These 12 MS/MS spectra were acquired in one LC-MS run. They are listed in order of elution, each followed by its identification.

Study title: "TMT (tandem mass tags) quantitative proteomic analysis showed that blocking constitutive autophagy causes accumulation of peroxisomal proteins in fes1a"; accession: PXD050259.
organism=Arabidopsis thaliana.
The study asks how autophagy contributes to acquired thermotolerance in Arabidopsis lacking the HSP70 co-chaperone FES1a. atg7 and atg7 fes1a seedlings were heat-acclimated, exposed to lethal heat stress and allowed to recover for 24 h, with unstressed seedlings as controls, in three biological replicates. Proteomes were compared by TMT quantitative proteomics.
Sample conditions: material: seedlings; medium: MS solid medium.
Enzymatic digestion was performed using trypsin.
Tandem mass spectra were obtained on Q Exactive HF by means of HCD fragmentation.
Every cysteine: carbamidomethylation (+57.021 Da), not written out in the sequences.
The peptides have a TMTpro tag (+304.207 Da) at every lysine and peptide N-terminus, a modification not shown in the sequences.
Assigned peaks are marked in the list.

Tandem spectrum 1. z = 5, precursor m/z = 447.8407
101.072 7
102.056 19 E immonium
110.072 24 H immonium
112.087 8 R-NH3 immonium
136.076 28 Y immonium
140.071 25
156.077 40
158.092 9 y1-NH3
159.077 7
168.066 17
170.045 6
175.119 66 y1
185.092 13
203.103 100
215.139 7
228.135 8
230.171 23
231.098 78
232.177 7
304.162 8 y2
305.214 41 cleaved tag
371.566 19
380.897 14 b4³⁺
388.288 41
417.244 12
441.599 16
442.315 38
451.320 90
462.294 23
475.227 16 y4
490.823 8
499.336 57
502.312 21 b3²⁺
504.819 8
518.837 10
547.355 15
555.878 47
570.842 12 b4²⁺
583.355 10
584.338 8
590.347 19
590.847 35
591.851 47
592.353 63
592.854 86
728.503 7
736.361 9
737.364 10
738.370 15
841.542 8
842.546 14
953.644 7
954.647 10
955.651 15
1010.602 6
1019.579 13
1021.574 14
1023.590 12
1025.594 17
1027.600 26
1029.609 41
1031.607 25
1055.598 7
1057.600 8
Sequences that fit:
#1 HKEHISAYGEGNER (highly likely)

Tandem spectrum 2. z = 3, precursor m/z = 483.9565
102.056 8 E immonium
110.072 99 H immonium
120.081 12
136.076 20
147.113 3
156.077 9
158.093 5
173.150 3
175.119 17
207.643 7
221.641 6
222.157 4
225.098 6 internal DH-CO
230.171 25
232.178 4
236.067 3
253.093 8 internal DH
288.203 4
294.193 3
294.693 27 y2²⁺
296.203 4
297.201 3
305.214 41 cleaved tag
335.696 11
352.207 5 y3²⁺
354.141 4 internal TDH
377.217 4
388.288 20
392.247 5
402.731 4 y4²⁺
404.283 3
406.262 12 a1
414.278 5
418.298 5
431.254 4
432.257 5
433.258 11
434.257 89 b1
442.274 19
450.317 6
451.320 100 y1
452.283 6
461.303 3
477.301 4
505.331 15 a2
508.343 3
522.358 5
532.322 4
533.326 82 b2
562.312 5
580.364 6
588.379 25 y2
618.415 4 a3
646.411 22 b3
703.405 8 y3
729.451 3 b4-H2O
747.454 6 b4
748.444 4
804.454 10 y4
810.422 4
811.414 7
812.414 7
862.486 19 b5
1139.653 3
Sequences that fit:
#1 EVITDHK (almost certain)

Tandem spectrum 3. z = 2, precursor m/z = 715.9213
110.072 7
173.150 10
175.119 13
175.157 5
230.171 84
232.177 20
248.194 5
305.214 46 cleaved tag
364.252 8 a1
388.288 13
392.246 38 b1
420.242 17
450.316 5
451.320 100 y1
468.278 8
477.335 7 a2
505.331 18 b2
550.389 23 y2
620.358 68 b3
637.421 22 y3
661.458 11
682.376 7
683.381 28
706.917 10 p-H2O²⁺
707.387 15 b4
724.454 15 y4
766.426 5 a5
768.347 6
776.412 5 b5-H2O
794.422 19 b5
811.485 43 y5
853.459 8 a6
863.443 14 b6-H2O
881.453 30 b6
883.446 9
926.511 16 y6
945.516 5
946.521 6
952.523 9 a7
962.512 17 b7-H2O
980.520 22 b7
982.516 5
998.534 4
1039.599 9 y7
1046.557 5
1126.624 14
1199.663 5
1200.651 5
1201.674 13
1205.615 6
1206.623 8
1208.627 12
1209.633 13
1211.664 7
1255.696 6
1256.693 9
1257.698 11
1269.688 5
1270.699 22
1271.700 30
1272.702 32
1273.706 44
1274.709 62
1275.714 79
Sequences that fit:
#1 SIDSSSVK (almost certain)

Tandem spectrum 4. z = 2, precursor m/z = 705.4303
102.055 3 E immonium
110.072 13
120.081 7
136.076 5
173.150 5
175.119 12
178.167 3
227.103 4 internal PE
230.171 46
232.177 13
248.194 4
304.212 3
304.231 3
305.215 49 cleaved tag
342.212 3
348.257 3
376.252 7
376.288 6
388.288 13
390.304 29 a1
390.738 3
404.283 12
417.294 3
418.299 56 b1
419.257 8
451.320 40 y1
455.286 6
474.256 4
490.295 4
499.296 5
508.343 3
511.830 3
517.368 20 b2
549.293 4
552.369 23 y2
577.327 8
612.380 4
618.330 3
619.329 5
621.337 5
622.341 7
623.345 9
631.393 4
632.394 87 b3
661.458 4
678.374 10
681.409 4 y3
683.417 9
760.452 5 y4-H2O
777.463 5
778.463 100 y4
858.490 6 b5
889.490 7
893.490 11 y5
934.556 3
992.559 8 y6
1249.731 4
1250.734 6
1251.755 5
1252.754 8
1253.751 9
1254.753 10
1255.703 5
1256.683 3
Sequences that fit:
#1 IVDPETK (almost certain)

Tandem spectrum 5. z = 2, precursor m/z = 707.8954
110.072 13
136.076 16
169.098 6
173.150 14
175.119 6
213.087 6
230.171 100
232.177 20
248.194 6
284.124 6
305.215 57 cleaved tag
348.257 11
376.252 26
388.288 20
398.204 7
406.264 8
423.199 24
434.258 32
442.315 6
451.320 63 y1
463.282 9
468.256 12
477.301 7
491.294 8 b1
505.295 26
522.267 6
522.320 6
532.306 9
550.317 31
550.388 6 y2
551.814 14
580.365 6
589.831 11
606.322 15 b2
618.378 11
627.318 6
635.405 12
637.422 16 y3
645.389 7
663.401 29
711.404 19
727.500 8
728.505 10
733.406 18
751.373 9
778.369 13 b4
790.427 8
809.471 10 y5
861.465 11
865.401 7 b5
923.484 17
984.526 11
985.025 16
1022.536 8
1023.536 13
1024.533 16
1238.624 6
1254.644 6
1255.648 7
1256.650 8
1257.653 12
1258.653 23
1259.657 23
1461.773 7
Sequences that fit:
#1 WDGDSVK (highly likely)
Likely interfering peptide: EAIDGAYVDKK, charge 3, m/z 707.75; its peaks: b2 (505.30), b3 (618.38), b4 (733.41), b5 (790.43), b6 (861.47), b7 (1024.53), b9 (1238.62)

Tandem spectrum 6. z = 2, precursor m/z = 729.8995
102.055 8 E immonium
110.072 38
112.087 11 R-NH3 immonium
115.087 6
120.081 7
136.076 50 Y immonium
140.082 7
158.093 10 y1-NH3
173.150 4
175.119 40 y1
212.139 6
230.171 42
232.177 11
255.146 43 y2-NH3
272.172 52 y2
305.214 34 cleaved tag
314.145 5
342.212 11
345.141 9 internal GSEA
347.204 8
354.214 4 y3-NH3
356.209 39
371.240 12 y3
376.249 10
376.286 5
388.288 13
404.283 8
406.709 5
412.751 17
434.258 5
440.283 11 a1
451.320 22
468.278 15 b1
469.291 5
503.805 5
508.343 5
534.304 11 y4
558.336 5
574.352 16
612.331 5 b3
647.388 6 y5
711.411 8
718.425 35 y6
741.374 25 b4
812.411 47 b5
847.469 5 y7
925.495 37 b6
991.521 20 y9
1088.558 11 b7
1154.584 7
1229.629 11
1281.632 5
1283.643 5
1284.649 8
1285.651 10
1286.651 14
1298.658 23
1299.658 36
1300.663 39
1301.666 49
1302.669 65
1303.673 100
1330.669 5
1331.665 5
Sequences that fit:
#1 YGSEAIYVPR (almost certain)

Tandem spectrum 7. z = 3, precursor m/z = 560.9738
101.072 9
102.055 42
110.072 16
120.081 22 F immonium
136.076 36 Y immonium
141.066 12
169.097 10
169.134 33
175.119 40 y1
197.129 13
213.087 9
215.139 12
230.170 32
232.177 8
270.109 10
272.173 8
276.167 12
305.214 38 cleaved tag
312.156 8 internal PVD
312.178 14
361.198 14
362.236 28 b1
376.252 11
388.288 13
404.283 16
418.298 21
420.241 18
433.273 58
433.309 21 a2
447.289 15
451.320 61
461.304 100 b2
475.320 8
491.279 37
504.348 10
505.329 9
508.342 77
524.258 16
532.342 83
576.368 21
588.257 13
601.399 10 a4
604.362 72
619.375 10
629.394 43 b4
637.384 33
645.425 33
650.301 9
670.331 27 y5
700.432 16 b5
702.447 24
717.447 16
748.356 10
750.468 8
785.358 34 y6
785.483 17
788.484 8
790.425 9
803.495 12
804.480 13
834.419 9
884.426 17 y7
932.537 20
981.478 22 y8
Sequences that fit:
#1 GVPAAPVDNFYAR (almost certain)

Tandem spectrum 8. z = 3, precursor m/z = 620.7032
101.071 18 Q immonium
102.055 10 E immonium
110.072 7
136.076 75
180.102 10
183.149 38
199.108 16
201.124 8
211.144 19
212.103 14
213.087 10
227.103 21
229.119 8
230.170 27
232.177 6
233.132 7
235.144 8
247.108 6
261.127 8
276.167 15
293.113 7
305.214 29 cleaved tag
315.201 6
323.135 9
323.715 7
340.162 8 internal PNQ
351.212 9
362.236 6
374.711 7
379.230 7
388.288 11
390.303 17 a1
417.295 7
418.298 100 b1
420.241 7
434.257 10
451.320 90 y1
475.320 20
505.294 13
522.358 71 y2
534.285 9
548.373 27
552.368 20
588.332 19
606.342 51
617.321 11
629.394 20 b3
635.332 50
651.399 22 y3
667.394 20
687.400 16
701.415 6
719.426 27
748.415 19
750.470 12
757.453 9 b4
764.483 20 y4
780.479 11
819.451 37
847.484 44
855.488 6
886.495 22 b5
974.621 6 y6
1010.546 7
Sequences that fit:
#1 LPNQEPILEAK (highly likely)

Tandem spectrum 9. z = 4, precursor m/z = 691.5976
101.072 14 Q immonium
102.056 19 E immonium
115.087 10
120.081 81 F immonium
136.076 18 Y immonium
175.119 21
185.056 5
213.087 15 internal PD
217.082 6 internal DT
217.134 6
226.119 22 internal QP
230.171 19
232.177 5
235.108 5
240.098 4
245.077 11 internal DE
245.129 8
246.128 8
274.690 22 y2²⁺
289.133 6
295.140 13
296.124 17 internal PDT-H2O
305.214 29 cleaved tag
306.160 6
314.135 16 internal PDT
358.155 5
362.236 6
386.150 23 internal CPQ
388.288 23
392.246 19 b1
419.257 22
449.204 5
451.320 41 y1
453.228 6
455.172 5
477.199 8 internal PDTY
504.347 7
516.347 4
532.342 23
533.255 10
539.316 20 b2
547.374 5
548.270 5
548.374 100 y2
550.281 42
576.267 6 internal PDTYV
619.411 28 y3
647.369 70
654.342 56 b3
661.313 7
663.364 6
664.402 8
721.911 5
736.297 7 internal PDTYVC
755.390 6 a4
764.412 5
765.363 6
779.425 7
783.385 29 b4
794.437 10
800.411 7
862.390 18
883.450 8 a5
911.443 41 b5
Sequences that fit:
#1 SFDEQPDTYVCPQCIAPK (highly likely)

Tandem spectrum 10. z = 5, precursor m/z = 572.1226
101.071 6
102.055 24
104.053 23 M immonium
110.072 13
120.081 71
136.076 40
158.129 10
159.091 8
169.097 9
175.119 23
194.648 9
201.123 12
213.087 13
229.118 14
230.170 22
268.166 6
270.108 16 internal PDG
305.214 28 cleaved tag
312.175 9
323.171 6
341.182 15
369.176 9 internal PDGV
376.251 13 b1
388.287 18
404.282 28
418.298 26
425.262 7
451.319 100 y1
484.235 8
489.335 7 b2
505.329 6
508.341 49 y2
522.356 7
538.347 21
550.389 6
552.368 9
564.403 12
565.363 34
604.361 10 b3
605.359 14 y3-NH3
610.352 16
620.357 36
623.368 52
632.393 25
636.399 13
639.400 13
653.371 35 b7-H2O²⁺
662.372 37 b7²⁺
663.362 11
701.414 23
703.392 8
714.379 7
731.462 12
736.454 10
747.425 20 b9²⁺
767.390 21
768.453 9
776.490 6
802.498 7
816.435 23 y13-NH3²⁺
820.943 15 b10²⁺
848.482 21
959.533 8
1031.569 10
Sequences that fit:
#1 ALDDGKDLGM[+15.9949]PDGVLINGK (highly likely)
Likely interfering peptide: VTDM[+15.9949]MYDLIHR, charge 3, m/z 571.96; its peaks: y1 (175.12), y2 (312.18), y3 (425.26), b2 (505.33), y4 (538.35), b3 (620.36), b4 (767.39)

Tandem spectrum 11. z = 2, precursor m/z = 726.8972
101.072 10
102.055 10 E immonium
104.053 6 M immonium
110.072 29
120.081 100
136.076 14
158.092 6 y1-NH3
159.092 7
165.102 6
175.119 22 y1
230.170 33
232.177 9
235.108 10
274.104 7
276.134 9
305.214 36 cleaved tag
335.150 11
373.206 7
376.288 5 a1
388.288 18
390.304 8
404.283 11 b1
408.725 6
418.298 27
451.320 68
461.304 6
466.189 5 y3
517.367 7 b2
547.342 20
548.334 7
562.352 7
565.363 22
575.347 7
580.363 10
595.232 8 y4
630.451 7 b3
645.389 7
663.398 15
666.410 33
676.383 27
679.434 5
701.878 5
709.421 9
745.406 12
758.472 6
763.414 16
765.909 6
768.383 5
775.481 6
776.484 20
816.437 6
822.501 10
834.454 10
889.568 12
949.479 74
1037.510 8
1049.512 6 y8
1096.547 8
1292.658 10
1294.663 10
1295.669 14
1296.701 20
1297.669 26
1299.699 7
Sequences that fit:
#1 VLIVEECMR (highly likely)

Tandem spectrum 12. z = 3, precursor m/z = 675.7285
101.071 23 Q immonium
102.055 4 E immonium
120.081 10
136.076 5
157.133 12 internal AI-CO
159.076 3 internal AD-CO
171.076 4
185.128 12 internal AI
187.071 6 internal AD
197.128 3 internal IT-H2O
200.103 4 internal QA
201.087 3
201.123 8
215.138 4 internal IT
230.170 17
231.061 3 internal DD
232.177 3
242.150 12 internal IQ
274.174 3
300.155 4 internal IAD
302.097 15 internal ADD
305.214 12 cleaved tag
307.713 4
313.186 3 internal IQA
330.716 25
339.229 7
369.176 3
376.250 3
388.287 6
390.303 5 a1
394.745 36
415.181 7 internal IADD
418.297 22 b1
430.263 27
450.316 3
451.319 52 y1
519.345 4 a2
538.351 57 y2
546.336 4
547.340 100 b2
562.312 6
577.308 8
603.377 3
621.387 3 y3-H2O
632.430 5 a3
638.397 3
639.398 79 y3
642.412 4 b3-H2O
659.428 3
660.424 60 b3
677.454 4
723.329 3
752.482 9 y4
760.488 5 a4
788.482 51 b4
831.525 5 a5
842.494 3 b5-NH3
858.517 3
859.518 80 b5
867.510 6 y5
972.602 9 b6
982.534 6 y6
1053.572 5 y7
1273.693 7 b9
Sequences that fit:
#1 LEIQAIADDITSK (almost certain)